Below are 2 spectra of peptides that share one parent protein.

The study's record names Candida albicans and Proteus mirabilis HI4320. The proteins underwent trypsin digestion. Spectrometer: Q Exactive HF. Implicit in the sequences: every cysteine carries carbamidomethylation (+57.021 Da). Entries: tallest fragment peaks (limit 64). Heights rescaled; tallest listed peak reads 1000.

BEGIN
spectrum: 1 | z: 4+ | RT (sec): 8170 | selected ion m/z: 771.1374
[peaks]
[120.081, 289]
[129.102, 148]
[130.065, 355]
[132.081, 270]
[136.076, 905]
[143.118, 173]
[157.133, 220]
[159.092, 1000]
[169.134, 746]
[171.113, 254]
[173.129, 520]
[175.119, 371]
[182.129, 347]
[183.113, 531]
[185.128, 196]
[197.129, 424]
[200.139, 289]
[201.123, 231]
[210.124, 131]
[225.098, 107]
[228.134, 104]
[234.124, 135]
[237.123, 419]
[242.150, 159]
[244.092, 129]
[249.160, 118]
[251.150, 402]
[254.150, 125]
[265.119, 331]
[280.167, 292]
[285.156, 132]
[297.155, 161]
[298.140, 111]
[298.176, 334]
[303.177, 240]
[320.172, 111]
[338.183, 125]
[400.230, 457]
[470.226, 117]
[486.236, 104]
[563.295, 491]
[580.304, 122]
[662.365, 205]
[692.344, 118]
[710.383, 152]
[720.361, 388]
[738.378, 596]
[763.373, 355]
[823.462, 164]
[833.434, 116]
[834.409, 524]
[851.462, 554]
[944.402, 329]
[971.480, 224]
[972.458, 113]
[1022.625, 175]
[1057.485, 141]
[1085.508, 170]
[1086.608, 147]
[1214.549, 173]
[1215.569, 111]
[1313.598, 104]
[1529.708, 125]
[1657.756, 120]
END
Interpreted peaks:
y1 +R	175.119
y2 +Q	303.177
y3 +P	400.230
y4 +Y	563.295
y5 +E	692.344
y6 +A	763.373
y7 +A	834.409
y8 +H	971.480
y8²⁺	486.236
y9 +N	1085.508
y10 +E	1214.549
y13 +DTV	1529.708
y14 +Q	1657.756
b2 +LH	251.150
b3 +S	338.183
b5 +LE	580.304
b7 +TG	738.378
b8 +I	851.462
b3-H2O	320.172
b7-H2O	720.361
a7	710.383
a8	823.462
internal PVT-H2O	280.167
internal PVT	298.176
imm(Y)	136.076
Matches:
- LHSLETGIPVTYIQDTVENHAAEYPQR | 99%

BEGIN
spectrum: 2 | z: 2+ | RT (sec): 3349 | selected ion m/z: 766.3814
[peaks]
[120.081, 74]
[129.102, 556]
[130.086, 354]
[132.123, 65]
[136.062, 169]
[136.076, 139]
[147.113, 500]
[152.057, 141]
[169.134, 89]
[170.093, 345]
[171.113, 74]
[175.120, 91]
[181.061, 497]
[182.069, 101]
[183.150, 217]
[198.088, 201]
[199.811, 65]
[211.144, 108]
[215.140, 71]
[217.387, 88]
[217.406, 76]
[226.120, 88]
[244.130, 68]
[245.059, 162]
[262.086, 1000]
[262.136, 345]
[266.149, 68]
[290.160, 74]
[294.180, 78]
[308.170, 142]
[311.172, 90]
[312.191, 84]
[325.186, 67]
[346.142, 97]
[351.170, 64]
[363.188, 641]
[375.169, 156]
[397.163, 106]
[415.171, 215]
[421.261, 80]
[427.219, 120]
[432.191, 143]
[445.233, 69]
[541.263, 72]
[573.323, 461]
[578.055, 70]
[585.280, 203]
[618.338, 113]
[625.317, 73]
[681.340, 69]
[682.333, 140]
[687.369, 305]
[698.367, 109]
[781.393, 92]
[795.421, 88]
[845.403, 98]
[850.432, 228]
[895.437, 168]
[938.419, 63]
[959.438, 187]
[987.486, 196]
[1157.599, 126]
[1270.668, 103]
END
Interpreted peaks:
y1 +K	147.113
y2 +D	262.136
y3 +T	363.188
y5 +PI	573.323
y6 +N	687.369
y7 +Y	850.432
y8 +H	987.486
y10 +GL	1157.599
y11 +I	1270.668
b2 +NM(ox)	262.086
b3 +I	375.169
b4 +G	432.191
b6 +LH	682.333
b7 +Y	845.403
b8 +N	959.438
y1-H2O	129.102
y1-NH3	130.086
y2-H2O	244.130
b2-CH4SO	198.088
b2-NH3	245.059
b3-CH4SO	311.172
b4-NH3	415.171
b6-CH4SO	618.338
b8-CH4SO	895.437
internal IG	171.113
internal PI-CO	183.150
internal PI	211.144
internal IT	215.140
internal PIT-H2O	294.180
internal GLH	308.170
internal PIT	312.191
internal NPI	325.186
internal PITD	427.219
imm(Y)	136.076
Matches:
- NM(ox)IGLHYNPITDK | 99%

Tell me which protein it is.
Ubiquinone biosynthesis O-methyltransferase (ubiG, B4EZ30, Proteus mirabilis).

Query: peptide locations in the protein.
LHSLETGIPVTYIQDTVENHAAEYPQR (96-122), NMIGLHYNPITDK (210-222).

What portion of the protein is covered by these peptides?
Sequence coverage is 16% (40 of 245 residues).